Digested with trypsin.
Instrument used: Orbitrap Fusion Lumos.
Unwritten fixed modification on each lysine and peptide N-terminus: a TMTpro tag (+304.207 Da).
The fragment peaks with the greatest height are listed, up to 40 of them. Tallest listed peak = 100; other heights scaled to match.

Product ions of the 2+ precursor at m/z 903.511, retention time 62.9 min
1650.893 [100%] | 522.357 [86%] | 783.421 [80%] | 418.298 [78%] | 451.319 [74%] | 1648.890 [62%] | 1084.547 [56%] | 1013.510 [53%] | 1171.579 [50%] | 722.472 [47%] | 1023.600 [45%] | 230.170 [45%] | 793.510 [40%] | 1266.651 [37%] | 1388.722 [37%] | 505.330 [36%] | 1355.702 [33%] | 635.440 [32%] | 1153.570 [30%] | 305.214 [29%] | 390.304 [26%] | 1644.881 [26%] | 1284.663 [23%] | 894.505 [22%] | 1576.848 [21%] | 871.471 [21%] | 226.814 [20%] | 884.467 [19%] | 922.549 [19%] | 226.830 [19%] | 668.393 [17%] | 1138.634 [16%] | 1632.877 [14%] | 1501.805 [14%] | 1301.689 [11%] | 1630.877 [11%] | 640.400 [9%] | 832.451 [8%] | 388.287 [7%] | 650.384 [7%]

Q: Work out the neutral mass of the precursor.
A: 1805.007 Da = 2 × (m/z − 1.00728).

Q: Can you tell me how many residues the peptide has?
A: It contains 11 residues.

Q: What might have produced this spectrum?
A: LSYDTEASIAK, 0.99

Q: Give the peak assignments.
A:
ion	m/z
tag ion	305.214
a1	390.304
b1	418.298
y1	451.319
b2	505.330
y2	522.357
y3	635.440
a3	640.400
b3-H2O	650.384
b3	668.393
y4	722.472
b4	783.421
y5	793.510
b5	884.467
precursor-H2O²⁺	894.505
y6	922.549
b6	1013.510
y7	1023.600
b7	1084.547
y8	1138.634
b8-H2O	1153.570
b8	1171.579
b9-H2O	1266.651
b9	1284.663
y9	1301.689
b10	1355.702
y10	1388.722